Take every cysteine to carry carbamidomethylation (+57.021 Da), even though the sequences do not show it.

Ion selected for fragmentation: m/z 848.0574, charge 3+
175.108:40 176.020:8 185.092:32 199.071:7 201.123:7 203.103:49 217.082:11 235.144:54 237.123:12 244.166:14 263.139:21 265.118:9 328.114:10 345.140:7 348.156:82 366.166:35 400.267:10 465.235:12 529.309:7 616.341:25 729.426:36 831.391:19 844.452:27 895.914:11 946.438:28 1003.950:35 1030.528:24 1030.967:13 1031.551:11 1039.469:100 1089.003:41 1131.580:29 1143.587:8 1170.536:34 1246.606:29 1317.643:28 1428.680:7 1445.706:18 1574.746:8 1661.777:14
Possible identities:
  TTYVADTESEQADTWDLSERPK, 0.99
Mods: none; Intensity explained: 95%; Backbone bonds with an ion: 19 of 21; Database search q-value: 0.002; Source protein: Nibrin (NBN, O60934)
Identified fragments:
y2 +PK 244.17
y3 +R 400.27
y4 +E 529.31
y5 +S 616.34
y6 +L 729.43
y7 +D 844.45
y8 +W 1030.53
y9 +T 1131.58
y10 +D 1246.61
y11 +A 1317.64
y12 +Q 1445.71
y13 +E 1574.75
y14 +S 1661.78
y14++ 831.39
y15++ +E 895.91
y16++ +T 946.44
y17++ +D 1003.95
y18++ +A 1039.47
y19++ +V 1089.00
y20++ +Y 1170.54
b2 +TT 203.10
b3 +Y 366.17
b4 +V 465.24
y12-NH3 1428.68
b2-H2O 185.09
b3-H2O 348.16
a2 175.11
DT-H2O internal 199.07
LS internal 201.12
DT internal 217.08
YV-CO internal 235.14
TY-CO internal 237.12
YV internal 263.14
TY internal 265.12
SEQ internal 345.14

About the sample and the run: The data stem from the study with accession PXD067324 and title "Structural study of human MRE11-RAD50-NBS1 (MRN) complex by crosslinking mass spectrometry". Origin (species): Homo sapiens. Sample conditions: material: purified recombinant MRN complex with ATM and DNA; strain: Expi293F (expression host); treatment: BS3 crosslinking with 80 bp dsDNA, ATP and ATM; extract: in-gel trypsin digest. The digesting enzyme was trypsin. What were the spectra measured on? Orbitrap Exploris 480. Fragments with a clear isotope pattern were recalculated as singly charged ions.